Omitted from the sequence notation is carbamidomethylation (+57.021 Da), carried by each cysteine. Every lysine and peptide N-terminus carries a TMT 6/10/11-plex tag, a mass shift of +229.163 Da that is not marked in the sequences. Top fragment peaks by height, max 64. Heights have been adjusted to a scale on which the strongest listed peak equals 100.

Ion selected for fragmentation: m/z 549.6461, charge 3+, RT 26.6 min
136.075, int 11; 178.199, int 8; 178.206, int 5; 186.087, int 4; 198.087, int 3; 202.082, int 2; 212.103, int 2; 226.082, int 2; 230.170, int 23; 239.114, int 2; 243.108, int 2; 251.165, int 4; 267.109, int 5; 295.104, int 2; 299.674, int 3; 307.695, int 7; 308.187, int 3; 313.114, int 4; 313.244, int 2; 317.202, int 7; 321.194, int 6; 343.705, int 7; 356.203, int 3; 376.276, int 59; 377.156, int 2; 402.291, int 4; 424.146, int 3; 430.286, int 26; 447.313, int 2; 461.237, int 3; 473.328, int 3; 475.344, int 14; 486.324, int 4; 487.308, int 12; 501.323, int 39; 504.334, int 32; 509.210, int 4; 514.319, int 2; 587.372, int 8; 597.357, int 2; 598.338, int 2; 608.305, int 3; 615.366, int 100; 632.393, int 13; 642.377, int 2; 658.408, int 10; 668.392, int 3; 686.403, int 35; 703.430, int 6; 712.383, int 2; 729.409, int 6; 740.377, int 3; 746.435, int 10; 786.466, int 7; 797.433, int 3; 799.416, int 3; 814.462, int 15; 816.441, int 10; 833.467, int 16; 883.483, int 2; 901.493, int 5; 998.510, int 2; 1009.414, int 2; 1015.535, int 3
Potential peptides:
- SLANAQSNQQK: 0.99
Modifications: only the fixed ones | Intensity explained: 79% | Bonds covered: 10 of 10 | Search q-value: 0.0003 | From protein: GPN-loop GTPase 1 (Gpn1, Q8VCE2) | Protein positions: 279-289 | Precursor neutral mass: 1645.916 Da | Order taken from the database: none
Fragment ions: [(186.087, "int AN"), (202.082, "int SN"), (230.170, "whole tag"), (243.108, "int NQ"), (308.187, "y3-NH3++"), (317.202, "b1"), (376.276, "y1"), (402.291, "a2"), (430.286, "b2"), (473.328, "a3"), (486.324, "y2-H2O"), (487.308, "y2-NH3"), (501.323, "b3"), (504.334, "y2"), (587.372, "a4"), (597.357, "b4-H2O"), (598.338, "b4-NH3"), (615.366, "b4"), (632.393, "y3"), (658.408, "a5"), (668.392, "b5-H2O"), (686.403, "b5"), (729.409, "y4-NH3"), (746.435, "y4"), (786.466, "a6"), (797.433, "b6-NH3"), (814.462, "b6"), (816.441, "y5-NH3"), (833.467, "y5"), (883.483, "b7-H2O"), (901.493, "b7"), (998.510, "b8-NH3"), (1015.535, "b8")]

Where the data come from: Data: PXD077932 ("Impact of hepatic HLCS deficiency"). The biological source of the sample is Mus musculus. Recorded for this sample: run type: fraction series; material: liver; genotype: Hlcs floxed; time: 24 h fasted; tmt mix: eGFP-injected control and iCre-injected Hlcs liver knockout; fraction: 3. Cleavage enzyme: trypsin. Spectra from Orbitrap Fusion Lumos, fragmentation method HCD.